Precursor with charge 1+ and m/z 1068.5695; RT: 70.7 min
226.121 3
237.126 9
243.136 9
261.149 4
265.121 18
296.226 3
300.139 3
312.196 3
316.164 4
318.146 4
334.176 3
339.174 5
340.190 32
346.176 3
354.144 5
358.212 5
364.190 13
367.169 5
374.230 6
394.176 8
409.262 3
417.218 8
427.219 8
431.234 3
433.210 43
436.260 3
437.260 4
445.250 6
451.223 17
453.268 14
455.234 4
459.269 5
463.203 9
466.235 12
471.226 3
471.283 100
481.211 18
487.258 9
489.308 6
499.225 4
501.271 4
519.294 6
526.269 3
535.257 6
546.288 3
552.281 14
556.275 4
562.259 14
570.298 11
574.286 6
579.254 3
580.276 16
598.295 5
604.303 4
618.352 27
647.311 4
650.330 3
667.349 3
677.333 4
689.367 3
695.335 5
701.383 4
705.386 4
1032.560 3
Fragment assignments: 471.283 y4, 433.210 b4-H2O, 340.190 int(PLE), 618.352 y5, 265.121 b2, 451.223 b4, 580.276 b5-H2O, 453.268 y4-H2O, 364.190 b3, 570.298 a5, 487.258 int(FPLE), 243.136 y2-H2O, 237.126 a2, 445.250 int(SFPL), 374.230 y3, 358.212 int(FPL), 695.335 b6, 598.295 b5, 261.149 y2, 705.386 y6, 316.164 int(VSF-H2O), 677.333 b6-H2O, 334.176 int(VSF), 667.349 a6, 431.234 int(VSFP)
Interpretation: TYVSFPLEL
Match probability: 0.99
Other contenders: none close
Calculated mass: 1067.5539 Da
Precursor mass error: +7.8 ppm
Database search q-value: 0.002
Protein match: Ubiquitin carboxyl-terminal hydrolase 22 (USP22, Q9UPT9)
Species: Homo sapiens
Precursor neutral mass: 1067.562 Da
Order taken from the database: T1-Y2, E8-L9

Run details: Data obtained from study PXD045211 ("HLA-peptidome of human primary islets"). The biological source of the sample is Homo sapiens. Sample conditions: material: pancreatic islets; clinical group: non-diabetic donor; treatment: none (untreated); extract: HLA class I-bound peptides (W6/32 immunoprecipitation). Digestion enzyme: none used. The instrument was timsTOF SCP.